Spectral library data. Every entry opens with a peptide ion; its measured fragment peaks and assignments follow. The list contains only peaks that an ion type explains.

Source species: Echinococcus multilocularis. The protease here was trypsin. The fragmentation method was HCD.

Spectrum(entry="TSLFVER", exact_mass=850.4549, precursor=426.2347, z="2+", msms=[(60.045, 426, "imm. S"), (72.082, 3779, "imm. V"), (74.061, 2756, "a1"), (84.045, 593, "imm. E-H2O"), (86.097, 10000, "imm. L/I"), (102.055, 362, "imm. E"), (120.081, 3210, "imm. F"), (158.092, 459, "y1-NH3"), (161.092, 3406, "a2"), (171.076, 647, "b2-H2O"), (173.128, 1014, "internal-SL-CO"), (175.119, 3489, "y1"), (189.087, 1862, "b2"), (201.124, 348, "internal-SL"), (233.165, 684, "internal-LF-CO"), (261.160, 310, "internal-LF"), (275.652, 215, "y4²⁺"), (284.162, 852, "b3-H2O"), (287.135, 500, "y2-NH3"), (304.161, 545, "y2"), (403.230, 2480, "y3"), (533.274, 267, "y4-NH3"), (550.298, 4270, "y4"), (663.383, 2087, "y5"), (750.413, 401, "y6")])
Est. probability: 99%

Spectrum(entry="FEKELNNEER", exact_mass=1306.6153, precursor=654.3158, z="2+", msms=[(102.056, 856, "imm. E"), (112.088, 304, "imm. R-NH3"), (120.081, 7061, "imm. F"), (158.093, 389, "y1-NH3"), (175.119, 2880, "y1"), (240.134, 3774, "internal-EK-H2O"), (249.123, 4831, "a2"), (258.146, 693, "internal-EK"), (277.118, 1681, "b2"), (304.161, 2708, "y2"), (371.231, 365, "internal-KEL"), (405.214, 331, "b3"), (433.204, 758, "y3"), (471.221, 269, "internal-ELNN"), (507.748, 1361, "y8-NH3²⁺"), (516.258, 5670, "y8²⁺"), (530.222, 584, "y4-NH3"), (534.257, 2017, "b4"), (547.248, 1327, "y4"), (571.773, 782, "y9-H2O²⁺"), (580.777, 493, "y9²⁺"), (644.260, 738, "y5-NH3"), (645.307, 442, "parent-H2O²⁺"), (647.339, 530, "b5"), (661.289, 4200, "y5"), (757.343, 698, "y6-NH3"), (774.374, 8927, "y6"), (875.425, 677, "b7"), (885.406, 1183, "y7-H2O"), (886.394, 998, "y7-NH3"), (903.415, 10000, "y7"), (1014.480, 936, "y8-NH3"), (1031.513, 4854, "y8"), (1160.555, 483, "y9")])
Est. probability: 99%